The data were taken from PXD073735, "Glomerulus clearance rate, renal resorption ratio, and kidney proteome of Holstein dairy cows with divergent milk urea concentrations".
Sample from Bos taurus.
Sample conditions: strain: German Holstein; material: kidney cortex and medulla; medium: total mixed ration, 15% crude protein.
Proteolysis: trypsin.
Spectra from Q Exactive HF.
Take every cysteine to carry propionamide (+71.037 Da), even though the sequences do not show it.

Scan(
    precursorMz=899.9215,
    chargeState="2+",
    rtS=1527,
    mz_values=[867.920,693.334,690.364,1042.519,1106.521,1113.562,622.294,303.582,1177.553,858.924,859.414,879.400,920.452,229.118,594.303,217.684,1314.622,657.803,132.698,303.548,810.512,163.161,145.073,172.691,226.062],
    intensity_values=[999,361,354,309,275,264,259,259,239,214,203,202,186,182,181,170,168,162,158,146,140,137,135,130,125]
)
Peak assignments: 229.118 -> b2, 594.303 -> a5, 622.294 -> b5, 657.803 -> y12^2+, 690.364 -> y6, 693.334 -> b6, 879.400 -> b8, 920.452 -> y8, 1042.519 -> y10-CH4SO, 1106.521 -> y10, 1113.562 -> y11-CH4SO, 1177.553 -> y11, 1314.622 -> y12
Proposed sequence: (+27.99)-TVQQHAGETEPVATM(+15.99)R
Conf.: 0.35
Observed mass: 1797.828 Da